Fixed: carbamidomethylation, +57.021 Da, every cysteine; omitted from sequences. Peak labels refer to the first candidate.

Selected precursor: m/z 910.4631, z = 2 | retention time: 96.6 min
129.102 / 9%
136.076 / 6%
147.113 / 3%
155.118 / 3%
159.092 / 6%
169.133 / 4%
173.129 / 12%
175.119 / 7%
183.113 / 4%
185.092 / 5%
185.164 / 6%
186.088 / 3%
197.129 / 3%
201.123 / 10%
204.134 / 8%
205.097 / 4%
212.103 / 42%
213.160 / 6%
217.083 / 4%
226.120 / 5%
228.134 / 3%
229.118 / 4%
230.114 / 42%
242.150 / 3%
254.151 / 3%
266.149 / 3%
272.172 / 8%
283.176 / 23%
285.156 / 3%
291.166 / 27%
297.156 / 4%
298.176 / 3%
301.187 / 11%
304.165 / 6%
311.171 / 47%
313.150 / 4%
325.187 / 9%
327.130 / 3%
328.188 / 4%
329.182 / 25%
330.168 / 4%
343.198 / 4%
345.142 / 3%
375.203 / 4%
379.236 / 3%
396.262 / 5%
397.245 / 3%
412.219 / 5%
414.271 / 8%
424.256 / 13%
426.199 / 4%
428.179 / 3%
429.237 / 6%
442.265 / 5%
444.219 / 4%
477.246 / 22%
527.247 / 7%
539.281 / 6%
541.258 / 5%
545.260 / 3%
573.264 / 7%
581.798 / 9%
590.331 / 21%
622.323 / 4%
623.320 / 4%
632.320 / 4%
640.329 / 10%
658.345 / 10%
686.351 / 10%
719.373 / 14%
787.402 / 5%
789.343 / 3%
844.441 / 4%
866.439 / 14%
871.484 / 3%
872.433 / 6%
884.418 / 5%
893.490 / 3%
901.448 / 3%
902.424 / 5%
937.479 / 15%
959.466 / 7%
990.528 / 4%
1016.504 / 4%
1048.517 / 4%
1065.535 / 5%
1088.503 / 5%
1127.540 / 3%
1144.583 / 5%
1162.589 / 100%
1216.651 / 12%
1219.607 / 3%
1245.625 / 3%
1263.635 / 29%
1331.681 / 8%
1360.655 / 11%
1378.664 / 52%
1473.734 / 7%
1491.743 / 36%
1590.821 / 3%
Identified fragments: 129.102 (y1-H2O), 147.113 (y1), 159.092 (W immonium), 173.129 (int TV-CO), 183.113 (int TV-H2O), 185.164 (int VL-CO), 201.123 (int TV), 204.134 (y2), 212.103 (b3-H2O), 213.160 (int VL), 217.083 (int DT), 226.120 (int PQ), 229.118 (int LD), 230.114 (b3), 291.166 (y3), 297.156 (int PQA), 301.187 (a4), 311.171 (b4-H2O), 328.188 (int VLD), 329.182 (b4), 330.168 (int LDT), 414.271 (a5), 424.256 (b5-H2O), 429.237 (int TVLD), 442.265 (b5), 477.246 (y4), 539.281 (b6-H2O), 573.264 (int PQAFE), 581.798 (y10²⁺), 590.331 (y5), 623.320 (y11-H2O²⁺), 632.320 (y11²⁺), 640.329 (b7-H2O), 658.345 (b7), 686.351 (int PQAFEL), 719.373 (y6), 787.402 (y14-NH3²⁺), 866.439 (y7), 937.479 (y8), 1048.517 (y9-NH3), 1065.535 (y9), 1144.583 (y10-H2O), 1162.589 (y10), 1245.625 (y11-H2O), 1263.635 (y11), 1360.655 (y12-H2O), 1378.664 (y12), 1473.734 (y13-H2O), 1491.743 (y13), 1590.821 (y14)
Likeliest peptide: GATVLDTPQAFELWSGK [99%]
Monoisotopic mass: 1818.9152 Da
Bond coverage: 14 of 16
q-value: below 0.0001
Residues the ladder does not order: G1-T3

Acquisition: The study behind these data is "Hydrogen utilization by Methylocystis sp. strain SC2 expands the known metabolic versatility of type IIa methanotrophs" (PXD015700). Derived from Methylocystis hydrogenophila. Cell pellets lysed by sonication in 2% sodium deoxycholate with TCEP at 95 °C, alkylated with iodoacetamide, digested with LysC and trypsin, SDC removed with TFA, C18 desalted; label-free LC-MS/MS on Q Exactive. The sample: strain: SC2; material: cells. The peptides come from proteins digested with trypsin. Instrument: Q Exactive.